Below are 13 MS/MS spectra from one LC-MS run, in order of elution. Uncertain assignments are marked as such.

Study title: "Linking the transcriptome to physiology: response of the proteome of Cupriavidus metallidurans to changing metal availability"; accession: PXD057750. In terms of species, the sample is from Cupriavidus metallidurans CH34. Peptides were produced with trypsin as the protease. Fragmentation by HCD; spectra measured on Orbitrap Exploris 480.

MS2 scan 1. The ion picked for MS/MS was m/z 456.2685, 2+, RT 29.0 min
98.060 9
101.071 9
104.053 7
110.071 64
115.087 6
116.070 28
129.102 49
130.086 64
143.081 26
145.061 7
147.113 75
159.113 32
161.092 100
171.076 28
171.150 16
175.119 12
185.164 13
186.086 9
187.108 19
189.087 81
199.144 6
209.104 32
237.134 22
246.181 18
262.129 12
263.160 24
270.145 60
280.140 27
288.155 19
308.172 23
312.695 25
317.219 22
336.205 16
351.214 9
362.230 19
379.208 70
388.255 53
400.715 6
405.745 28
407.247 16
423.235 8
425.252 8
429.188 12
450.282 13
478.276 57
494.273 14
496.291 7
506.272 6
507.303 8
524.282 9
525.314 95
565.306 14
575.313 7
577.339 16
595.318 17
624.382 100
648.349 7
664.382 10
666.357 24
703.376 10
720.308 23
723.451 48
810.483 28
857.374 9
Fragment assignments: 147.11 is y(1), 246.18 is y(2), 317.22 is y(3), 388.26 is y(4), 525.31 is y(5), 263.16 is y(5) 2+, 624.38 is y(6), 312.70 is y(6) 2+, 723.45 is y(7), 362.23 is y(7) 2+, 810.48 is y(8), 405.75 is y(8) 2+, 189.09 is b(2), 288.16 is b(3), 524.28 is b(5), 595.32 is b(6), 666.36 is b(7), 129.10 is y(1)-H2O, 130.09 is y(1)-NH3, 171.08 is b(2)-H2O, 270.15 is b(3)-H2O, 506.27 is b(5)-H2O, 648.35 is b(7)-H2O, 161.09 is a(2), 115.09 is internal-AA-CO, 143.08 is internal-AA, 159.11 is internal-SV-CO, 171.15 is internal-VV-CO, 187.11 is internal-SV, 199.14 is internal-VV, 209.10 is internal-HA, 237.13 is internal-VH, 280.14 is internal-HAA, 308.17 is internal-VHA, 336.21 is internal-VVH, 379.21 is internal-VHAA, 423.24 is internal-SVVH, 110.07 is imm H
Putative peptide: TSVVHAAVK
Confidence: confident, 99%
Modified residues: none | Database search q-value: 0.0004 | Precursor neutral mass: 910.522 Da

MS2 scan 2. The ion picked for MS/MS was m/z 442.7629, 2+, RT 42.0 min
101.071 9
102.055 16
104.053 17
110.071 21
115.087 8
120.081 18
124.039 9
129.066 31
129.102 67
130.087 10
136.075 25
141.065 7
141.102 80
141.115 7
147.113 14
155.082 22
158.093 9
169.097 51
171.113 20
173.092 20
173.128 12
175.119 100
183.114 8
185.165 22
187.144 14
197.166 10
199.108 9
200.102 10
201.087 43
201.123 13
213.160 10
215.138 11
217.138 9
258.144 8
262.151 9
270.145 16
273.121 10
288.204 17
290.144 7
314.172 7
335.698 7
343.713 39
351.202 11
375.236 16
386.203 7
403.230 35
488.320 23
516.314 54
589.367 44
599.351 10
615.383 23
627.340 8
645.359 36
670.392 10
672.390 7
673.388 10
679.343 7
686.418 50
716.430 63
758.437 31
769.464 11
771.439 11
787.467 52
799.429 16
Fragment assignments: 175.12 is y(1), 290.14 is y(2), 403.23 is y(3), 516.31 is y(4), 615.38 is y(5), 716.43 is y(6), 787.47 is y(7), 169.10 is b(2), 270.15 is b(3), 158.09 is y(1)-NH3, 273.12 is y(2)-NH3, 386.20 is y(3)-NH3, 769.46 is y(7)-H2O, 351.20 is b(4)-H2O, 141.10 is a(2)
Putative peptide: PATVLIDR
Confidence: confident, 99%
Modified residues: none | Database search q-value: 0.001 | Precursor neutral mass: 883.511 Da

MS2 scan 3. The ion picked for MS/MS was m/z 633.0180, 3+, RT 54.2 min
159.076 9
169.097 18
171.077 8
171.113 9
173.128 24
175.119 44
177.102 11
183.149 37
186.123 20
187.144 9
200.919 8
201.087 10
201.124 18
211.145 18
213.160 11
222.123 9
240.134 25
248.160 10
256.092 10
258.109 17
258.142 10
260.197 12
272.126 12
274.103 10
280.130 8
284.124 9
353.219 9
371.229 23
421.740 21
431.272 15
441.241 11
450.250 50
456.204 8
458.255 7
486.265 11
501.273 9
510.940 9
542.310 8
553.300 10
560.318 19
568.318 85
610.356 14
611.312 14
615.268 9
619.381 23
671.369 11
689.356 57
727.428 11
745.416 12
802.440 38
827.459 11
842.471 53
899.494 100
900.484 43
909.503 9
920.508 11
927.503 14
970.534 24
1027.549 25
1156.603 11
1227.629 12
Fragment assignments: 175.12 is y(1), 431.27 is y(3), 560.32 is y(4), 689.36 is y(5), 802.44 is y(6), 899.49 is y(7), 450.25 is y(7) 2+, 970.53 is y(8), 1027.55 is y(9), 1156.60 is y(10), 1227.63 is y(11), 258.14 is b(2), 371.23 is b(3), 927.50 is b(9), 542.31 is y(4)-H2O, 441.24 is y(7)-H2O 2+, 240.13 is b(2)-H2O, 353.22 is b(3)-H2O, 909.50 is b(9)-H2O, 169.10 is internal-AP, 171.11 is internal-VA, 173.13 is internal-VT-CO, 183.15 is internal-PL-CO, 201.09 is internal-AE, 201.12 is internal-VT, 211.15 is internal-PL, 213.16 is internal-LV, 258.11 is internal-AEG
Putative peptide: EKLVTVAEGAPLEEAK(cam)R
Confidence: leaning, 75%
Lower-ranked matches: other (doubtful, 25%)
Precursor neutral mass: 1896.032 Da

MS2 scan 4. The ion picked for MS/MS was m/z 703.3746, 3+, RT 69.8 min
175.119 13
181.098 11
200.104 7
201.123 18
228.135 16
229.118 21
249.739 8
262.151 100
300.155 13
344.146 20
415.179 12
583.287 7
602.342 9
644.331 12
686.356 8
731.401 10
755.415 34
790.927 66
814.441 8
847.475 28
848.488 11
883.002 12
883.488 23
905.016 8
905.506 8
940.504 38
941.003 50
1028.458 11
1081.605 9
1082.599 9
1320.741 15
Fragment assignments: 175.12 is y(1), 262.15 is y(2), 644.33 is y(6), 814.44 is y(8), 1081.61 is y(11), 755.42 is y(15) 2+, 790.93 is y(16) 2+, 847.48 is y(17) 2+, 883.00 is y(18) 2+, 940.50 is y(19) 2+, 229.12 is b(2), 344.15 is b(3), 415.18 is b(4), 201.12 is a(2), 228.14 is internal-AVG, 300.16 is internal-DAL, 941.00 is y(19) 2+ iso1, 1082.60 is y(11) iso1
Putative peptide: VQ(deam)DALATGNRPAVGIVAPDSR
Confidence: fairly confident, 95%
Modified residues: deamidation on Q2 | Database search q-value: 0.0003 | Precursor neutral mass: 2107.102 Da

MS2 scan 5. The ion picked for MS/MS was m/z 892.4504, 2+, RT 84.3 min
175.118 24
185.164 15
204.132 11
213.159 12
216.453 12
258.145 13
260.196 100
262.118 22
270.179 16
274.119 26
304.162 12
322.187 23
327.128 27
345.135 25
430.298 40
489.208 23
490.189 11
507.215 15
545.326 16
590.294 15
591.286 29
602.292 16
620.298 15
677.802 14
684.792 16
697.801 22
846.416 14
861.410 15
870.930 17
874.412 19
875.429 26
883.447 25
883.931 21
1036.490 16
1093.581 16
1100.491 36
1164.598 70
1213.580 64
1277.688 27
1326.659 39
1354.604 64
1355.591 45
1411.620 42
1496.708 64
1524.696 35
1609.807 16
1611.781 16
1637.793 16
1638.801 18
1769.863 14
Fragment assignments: 260.20 is y(2), 430.30 is y(4), 1093.58 is y(10), 1164.60 is y(11), 1277.69 is y(12), 507.22 is b(5), 620.30 is b(6), 1354.60 is b(13), 1411.62 is b(14), 1524.70 is b(15), 1637.79 is b(16), 274.12 is b(3)-H2O, 489.21 is b(5)-H2O, 490.19 is b(5)-NH3, 602.29 is b(6)-H2O, 1100.49 is b(11)-H2O, 1496.71 is a(15), 883.45 is p-H2O 2+, 883.93 is p-NH3 2+, 262.12 is internal-FN, 1638.80 is b(16) iso1
Putative peptide: GSFNTIANQQGVDGIIK, carrying a sodium ion in place of a proton (+21.982 Da) at an undetermined site
Confidence: tentative, 40%
Lower-ranked matches: other (tentative, 60%)
Precursor neutral mass: 1782.886 Da

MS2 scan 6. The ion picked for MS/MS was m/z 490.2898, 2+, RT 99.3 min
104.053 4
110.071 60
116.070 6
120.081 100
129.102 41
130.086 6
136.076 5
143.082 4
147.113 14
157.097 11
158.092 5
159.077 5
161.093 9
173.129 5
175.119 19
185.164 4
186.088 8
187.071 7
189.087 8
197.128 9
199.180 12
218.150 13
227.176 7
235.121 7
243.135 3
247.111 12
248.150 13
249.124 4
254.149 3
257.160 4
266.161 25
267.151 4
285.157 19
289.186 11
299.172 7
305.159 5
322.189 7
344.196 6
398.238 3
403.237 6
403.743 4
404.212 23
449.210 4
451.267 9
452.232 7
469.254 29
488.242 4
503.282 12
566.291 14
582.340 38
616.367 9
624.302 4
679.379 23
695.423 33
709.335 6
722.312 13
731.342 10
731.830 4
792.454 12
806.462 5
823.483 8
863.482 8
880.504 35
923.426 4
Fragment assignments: 175.12 is y(1), 322.19 is y(2), 469.25 is y(3), 582.34 is y(4), 695.42 is y(5), 823.48 is y(6), 880.50 is y(7), 157.10 is b(2), 285.16 is b(3), 398.24 is b(4), 158.09 is y(1)-NH3, 305.16 is y(2)-NH3, 452.23 is y(3)-NH3, 806.46 is y(6)-NH3, 863.48 is y(7)-NH3, 129.10 is a(2), 257.16 is a(3), 186.09 is internal-GQ, 199.18 is internal-LI-CO, 227.18 is internal-LI, 299.17 is internal-GQL, 120.08 is imm F
Putative peptide: VGQLIFFR
Confidence: confident, 99%
Modified residues: none | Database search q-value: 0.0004 | Precursor neutral mass: 978.565 Da

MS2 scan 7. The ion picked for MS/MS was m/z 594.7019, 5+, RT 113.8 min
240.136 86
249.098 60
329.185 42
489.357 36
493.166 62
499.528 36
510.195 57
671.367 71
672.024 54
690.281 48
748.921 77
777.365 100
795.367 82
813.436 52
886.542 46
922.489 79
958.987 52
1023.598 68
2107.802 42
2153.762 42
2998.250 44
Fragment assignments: 886.54 is y(7), 1023.60 is y(8), 748.92 is y(12) 2+, 813.44 is y(13) 2+, 922.49 is y(15) 2+, 671.37 is y(17) 3+, 510.20 is b(4), 795.37 is b(7), 329.19 is y(3)-NH3, 249.10 is b(2)-NH3, 493.17 is b(4)-NH3, 777.37 is b(7)-H2O, 240.14 is internal-PAA
Putative peptide: QHDELTAYPAAFESSWLHK(cam)ELLQAK
Confidence: doubtful, 35%
Lower-ranked matches: other (leaning, 65%)
Precursor neutral mass: 2968.473 Da

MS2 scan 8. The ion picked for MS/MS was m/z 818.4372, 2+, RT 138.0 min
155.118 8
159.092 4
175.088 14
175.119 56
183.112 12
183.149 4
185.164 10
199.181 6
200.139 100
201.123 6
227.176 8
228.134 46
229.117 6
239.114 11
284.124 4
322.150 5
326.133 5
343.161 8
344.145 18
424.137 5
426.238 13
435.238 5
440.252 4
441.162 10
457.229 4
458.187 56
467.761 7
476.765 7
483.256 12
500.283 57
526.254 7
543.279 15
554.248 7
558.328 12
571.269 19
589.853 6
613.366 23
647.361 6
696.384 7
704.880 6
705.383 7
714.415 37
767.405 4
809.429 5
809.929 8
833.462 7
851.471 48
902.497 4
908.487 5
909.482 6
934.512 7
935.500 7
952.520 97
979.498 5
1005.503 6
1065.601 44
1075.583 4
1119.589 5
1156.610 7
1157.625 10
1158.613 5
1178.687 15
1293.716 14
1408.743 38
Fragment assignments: 175.12 is y(1), 500.28 is y(4), 613.37 is y(5), 714.42 is y(6), 851.47 is y(7), 426.24 is y(7) 2+, 952.52 is y(8), 476.77 is y(8) 2+, 1065.60 is y(9), 1178.69 is y(10), 589.85 is y(10) 2+, 1293.72 is y(11), 647.36 is y(11) 2+, 1408.74 is y(12), 704.88 is y(12) 2+, 228.13 is b(2), 343.16 is b(3), 458.19 is b(4), 571.27 is b(5), 483.26 is y(4)-NH3, 833.46 is y(7)-H2O, 934.51 is y(8)-H2O, 935.50 is y(8)-NH3, 467.76 is y(8)-H2O 2+, 326.13 is b(3)-NH3, 441.16 is b(4)-NH3, 554.25 is b(5)-NH3, 1005.50 is b(9)-H2O, 200.14 is a(2), 543.28 is a(5), 809.43 is p-H2O 2+, 809.93 is p-NH3 2+, 199.18 is internal-LI-CO, 201.12 is internal-ID-CO, 227.18 is internal-LI, 229.12 is internal-ID, 239.11 is internal-TH, 344.15 is internal-IDD, 457.23 is internal-IDDL, 705.38 is y(12) 2+ iso1
Putative peptide: NIDDLITHTLPLDR
Confidence: confident, 99%
Modified residues: none | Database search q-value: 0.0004 | Precursor neutral mass: 1634.860 Da

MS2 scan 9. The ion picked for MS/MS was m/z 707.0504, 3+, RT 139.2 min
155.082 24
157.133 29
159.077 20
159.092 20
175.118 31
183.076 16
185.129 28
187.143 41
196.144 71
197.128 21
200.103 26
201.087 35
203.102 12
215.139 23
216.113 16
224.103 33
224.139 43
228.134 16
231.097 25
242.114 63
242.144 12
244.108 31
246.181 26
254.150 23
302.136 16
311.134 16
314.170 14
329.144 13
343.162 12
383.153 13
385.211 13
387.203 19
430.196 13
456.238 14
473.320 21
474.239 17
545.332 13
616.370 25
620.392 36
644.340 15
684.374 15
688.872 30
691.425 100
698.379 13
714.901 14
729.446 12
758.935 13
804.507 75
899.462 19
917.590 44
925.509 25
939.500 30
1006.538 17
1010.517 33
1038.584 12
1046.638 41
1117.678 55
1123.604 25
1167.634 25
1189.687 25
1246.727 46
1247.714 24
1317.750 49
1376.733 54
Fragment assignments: 175.12 is y(1), 473.32 is y(3), 620.39 is y(4), 691.43 is y(5), 804.51 is y(6), 917.59 is y(7), 1046.64 is y(8), 1117.68 is y(9), 1246.73 is y(10), 1317.75 is y(11), 758.94 is y(13) 2+, 159.08 is b(2), 714.90 is y(12)-NH3 2+, 242.11 is b(3)-H2O, 456.24 is b(5)-H2O, 302.14 is internal-TEA, 311.13 is internal-EAQ-H2O, 314.17 is internal-AEL, 329.14 is internal-EAQ, 430.20 is internal-TEAQ
Putative peptide: ASTLTEAQAEAELLAFLK(cam)R
Confidence: leaning, 75%
Lower-ranked matches: other (doubtful, 25%)
Precursor neutral mass: 2118.129 Da

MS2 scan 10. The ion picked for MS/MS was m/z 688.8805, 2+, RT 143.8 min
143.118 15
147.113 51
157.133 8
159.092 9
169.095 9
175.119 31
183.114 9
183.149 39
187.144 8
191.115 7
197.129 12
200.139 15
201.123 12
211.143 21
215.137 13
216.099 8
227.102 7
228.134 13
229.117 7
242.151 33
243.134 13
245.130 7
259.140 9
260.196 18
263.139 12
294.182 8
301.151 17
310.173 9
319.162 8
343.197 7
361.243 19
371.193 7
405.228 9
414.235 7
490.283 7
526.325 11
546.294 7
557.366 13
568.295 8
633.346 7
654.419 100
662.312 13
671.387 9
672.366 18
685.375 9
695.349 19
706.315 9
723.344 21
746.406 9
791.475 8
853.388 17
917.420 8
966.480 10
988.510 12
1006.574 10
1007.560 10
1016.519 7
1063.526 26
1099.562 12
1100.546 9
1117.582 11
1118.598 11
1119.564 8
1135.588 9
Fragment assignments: 147.11 is y(1), 260.20 is y(2), 361.24 is y(3), 557.37 is y(5), 654.42 is y(6), 791.48 is y(7), 1006.57 is y(9), 242.15 is b(3), 371.19 is b(4), 723.34 is b(7), 1016.52 is b(10), 706.32 is b(7)-NH3, 1099.56 is b(11)-H2O, 1100.55 is b(11)-NH3, 343.20 is a(4), 695.35 is a(7), 294.18 is internal-PPV
Putative peptide: GAIETNHPPVTLK
Confidence: confident, 99%
Modified residues: none | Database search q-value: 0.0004 | Precursor neutral mass: 1375.746 Da

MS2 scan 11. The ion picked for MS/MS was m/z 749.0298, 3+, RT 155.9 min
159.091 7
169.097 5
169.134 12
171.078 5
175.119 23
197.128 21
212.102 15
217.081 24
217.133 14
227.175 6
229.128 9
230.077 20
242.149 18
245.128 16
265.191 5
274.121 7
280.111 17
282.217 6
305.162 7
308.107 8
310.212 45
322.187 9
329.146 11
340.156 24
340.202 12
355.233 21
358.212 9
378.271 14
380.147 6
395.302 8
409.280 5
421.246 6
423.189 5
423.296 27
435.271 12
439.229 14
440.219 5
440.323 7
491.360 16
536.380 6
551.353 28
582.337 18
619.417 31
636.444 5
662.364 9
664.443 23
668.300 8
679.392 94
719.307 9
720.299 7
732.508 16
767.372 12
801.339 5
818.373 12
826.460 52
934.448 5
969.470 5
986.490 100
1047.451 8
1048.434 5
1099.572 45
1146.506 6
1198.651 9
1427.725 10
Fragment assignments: 175.12 is y(1), 322.19 is y(2), 435.27 is y(3), 582.34 is y(4), 679.39 is y(5), 340.20 is y(5) 2+, 826.46 is y(6), 986.49 is y(7), 1099.57 is y(8), 1198.65 is y(9), 1427.73 is y(11), 217.08 is b(2), 380.15 is b(3), 719.31 is b(6), 818.37 is b(7), 1047.45 is b(9), 1146.51 is b(10), 305.16 is y(2)-NH3, 662.36 is y(5)-NH3, 969.47 is y(7)-NH3, 801.34 is b(7)-NH3, 212.10 is internal-PN, 217.13 is internal-FP-CO, 230.08 is internal-N(deam)N, 245.13 is internal-FP, 274.12 is internal-LC(cam), 280.11 is internal-C(cam)F-CO, 308.11 is internal-C(cam)F, 329.15 is internal-VN(deam)N, 358.21 is internal-PFI, 439.23 is internal-PNQV, 668.30 is internal-PNQVN(deam)N
Putative peptide: TDYPNQVN(deam)NVLC(cam)FPFIFR
Confidence: tentative, 50%
Lower-ranked matches: TDYPNQVNN(deam)VLC(cam)FPFIFR (tentative, 50%)
Too few site-determining ions to place the modification firmly.
Precursor neutral mass: 2244.068 Da

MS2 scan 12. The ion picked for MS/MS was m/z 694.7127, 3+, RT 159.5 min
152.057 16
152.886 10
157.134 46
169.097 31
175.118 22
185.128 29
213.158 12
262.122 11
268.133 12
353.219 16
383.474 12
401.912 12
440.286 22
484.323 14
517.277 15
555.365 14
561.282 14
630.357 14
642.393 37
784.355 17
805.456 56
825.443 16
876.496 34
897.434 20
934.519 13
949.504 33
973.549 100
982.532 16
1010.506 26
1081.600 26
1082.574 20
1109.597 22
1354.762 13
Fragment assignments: 175.12 is y(1), 484.32 is y(4), 555.37 is y(5), 642.39 is y(6), 805.46 is y(7), 876.50 is y(8), 973.55 is y(9), 825.44 is y(15) 2+, 949.50 is y(17) 2+, 185.13 is b(2), 784.36 is b(7), 897.43 is b(8), 1010.51 is b(9), 1109.60 is b(10), 157.13 is a(2), 169.10 is internal-PA, 213.16 is internal-VL
Putative peptide: ALTFDDVLLVPAYSAVLPR with a sodium ion in place of a proton (+21.982 Da); the site is not settled
Confidence: fairly confident, 90%
Precursor neutral mass: 2081.116 Da

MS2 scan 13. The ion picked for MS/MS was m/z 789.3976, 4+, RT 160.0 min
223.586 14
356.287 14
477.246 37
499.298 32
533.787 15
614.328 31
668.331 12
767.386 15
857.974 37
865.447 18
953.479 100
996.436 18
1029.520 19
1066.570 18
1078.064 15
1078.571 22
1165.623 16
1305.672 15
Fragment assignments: 499.30 is y(5), 614.33 is y(6), 953.48 is y(9), 477.25 is y(9) 2+, 1066.57 is y(10), 533.79 is y(10) 2+, 1165.62 is y(11), 996.44 is b(9)
Putative peptide: MDEAMHPLALLTFGLYGEVLPNQN(deam)GAPVR
Confidence: tentative, 60%
Lower-ranked matches: other (tentative, 40%)
Precursor neutral mass: 3153.561 Da